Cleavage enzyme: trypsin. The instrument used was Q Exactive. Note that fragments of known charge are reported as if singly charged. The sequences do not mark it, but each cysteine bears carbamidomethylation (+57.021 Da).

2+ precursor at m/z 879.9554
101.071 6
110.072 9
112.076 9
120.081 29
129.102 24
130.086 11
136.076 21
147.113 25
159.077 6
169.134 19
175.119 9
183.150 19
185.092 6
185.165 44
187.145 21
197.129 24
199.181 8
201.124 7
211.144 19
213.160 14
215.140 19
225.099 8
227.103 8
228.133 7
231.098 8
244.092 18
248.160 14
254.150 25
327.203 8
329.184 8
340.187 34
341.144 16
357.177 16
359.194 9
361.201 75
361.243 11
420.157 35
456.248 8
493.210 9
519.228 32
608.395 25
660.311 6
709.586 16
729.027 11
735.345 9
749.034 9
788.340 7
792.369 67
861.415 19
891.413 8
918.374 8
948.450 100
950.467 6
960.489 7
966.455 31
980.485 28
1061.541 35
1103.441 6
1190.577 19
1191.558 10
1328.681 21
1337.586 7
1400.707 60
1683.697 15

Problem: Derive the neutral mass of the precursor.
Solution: From (m/z − 1.00728) × 2 we get 1757.896 Da.

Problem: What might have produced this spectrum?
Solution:
#1 ASISPIEIGVGGTTDWR	very high

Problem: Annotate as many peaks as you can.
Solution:
159.077,b2
175.119,y1
254.150,b3-H2O
327.203,internal IGVG
340.187,internal PIE
359.194,b4
361.201,y2
456.248,b5
660.311,y5-H2O
735.345,y6
792.369,y7
948.450,y9
1061.541,y10
1190.577,y11
1400.707,y13

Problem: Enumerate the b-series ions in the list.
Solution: b2, b4 and b5.

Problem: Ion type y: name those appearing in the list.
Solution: y1, y2, y6, y7, y9, y10, y11 and y13.

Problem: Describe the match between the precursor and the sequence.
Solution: The error is +0.8 ppm relative to the theoretical m/z of 879.9547.